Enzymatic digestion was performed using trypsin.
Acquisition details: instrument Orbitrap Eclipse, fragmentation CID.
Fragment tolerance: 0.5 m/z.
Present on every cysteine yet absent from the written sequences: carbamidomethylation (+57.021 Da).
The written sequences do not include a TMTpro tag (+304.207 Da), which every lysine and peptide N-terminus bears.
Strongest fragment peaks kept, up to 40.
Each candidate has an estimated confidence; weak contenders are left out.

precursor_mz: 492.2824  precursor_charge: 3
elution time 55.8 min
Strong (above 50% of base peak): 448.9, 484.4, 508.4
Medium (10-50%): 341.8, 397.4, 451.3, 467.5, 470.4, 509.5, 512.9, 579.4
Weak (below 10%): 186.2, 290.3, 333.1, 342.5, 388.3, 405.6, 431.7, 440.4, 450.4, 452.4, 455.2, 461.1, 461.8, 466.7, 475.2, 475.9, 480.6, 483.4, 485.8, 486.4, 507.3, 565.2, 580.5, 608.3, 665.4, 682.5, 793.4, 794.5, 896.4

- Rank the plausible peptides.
  FGCQVAGK - 0.99

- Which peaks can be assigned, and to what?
  451.3 → y1
508.4 → y2
579.4 → y3
290.3 → y3++
452.4 → b1
896.4 → b5
448.9 → b5++
484.4 → b6++
509.5 → y2 M+1
580.5 → y3 M+1

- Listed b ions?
  b1, b5 and b6.

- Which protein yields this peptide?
  Ketohexokinase (Khk, P97328), residues 280 to 287.

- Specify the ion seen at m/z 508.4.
  The m/z 508.4 peak is y2, meaning the last 2 residues (GK), charge 1+.

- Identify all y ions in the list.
  y1, y2 and y3.